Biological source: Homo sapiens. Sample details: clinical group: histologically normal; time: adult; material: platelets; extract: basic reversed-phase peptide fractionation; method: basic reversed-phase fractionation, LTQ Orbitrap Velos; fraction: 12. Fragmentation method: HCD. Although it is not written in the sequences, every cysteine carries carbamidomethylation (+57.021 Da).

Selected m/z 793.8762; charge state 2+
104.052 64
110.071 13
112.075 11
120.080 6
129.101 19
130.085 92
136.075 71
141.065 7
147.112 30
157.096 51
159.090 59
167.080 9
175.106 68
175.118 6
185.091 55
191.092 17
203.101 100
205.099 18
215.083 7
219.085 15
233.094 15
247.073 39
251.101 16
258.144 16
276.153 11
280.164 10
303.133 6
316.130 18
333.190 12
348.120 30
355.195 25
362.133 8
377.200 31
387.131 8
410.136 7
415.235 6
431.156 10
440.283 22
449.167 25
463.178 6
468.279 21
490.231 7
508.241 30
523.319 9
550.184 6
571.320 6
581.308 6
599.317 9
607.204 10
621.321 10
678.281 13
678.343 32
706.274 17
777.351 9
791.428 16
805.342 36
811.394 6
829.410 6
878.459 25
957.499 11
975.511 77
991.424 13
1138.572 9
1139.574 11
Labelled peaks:
m/z 104.052: imm M
m/z 129.101: y1-H2O
m/z 130.085: y1-NH3
m/z 136.075: imm Y
m/z 147.112: y1
m/z 175.106: a2
m/z 185.091: b2-H2O
m/z 203.101: b2
m/z 205.099: internal TM-CO
m/z 215.083: internal TM-H2O
m/z 233.094: internal TM
m/z 247.073: internal MD
m/z 258.144: y2-H2O
m/z 276.153: y2
m/z 316.130: b3-H2O
m/z 348.120: internal TMD
m/z 355.195: internal PSLG
m/z 362.133: internal MTE
m/z 377.200: y3
m/z 410.136: internal MDY
m/z 415.235: internal LGLM
m/z 431.156: b4-H2O
m/z 449.167: b4
m/z 463.178: internal DYPS
m/z 468.279: internal PSLGL
m/z 490.231: y4-H2O
m/z 508.241: y4
m/z 599.317: internal PSLGLM
m/z 621.321: y5
m/z 678.343: y6
m/z 791.428: y7
m/z 878.459: y8
m/z 957.499: y9-H2O
m/z 975.511: y9
m/z 1138.572: y10
m/z 1139.574: y10 iso1
Call: TTMDYPSLGLMTEK, 99%
Formula: C68H111N15O24S2 | Precursor mass error: +0.7 ppm | Cleavages seen: 11 of 13 | Taxon: Homo sapiens | Stretches of unproven order: M3-D4